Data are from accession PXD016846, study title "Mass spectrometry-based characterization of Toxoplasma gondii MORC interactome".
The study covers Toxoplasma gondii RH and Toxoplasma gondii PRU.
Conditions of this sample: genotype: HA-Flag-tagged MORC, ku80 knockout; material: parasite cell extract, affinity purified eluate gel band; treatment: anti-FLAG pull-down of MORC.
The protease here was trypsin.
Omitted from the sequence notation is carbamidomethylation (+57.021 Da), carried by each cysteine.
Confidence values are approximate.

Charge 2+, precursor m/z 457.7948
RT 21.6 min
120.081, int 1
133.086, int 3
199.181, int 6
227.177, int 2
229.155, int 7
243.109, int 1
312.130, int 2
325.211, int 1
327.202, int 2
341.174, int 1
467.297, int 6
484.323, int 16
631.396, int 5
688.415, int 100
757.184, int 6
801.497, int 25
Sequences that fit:
1. ILGFPIVR (99%)
Modified residues: none | Chemical formula: C45H75N11O9 | Theoretical neutral mass: 913.5749 Da | Precursor error: +0.1 ppm | Intensity explained: 87% | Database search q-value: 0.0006 | From protein: Eukaryotic translation intiation factor,putative (BN1205_077200, B6KAY7) | Protein positions: 646-653 | Organism: Toxoplasma gondii | Observed mass: 913.575 Da
Annotated peaks: 484.323 -> y4, 631.396 -> y5, 688.415 -> y6, 801.497 -> y7, 227.177 -> b2, 467.297 -> y4-NH3, 199.181 -> a2, 120.081 -> immonium F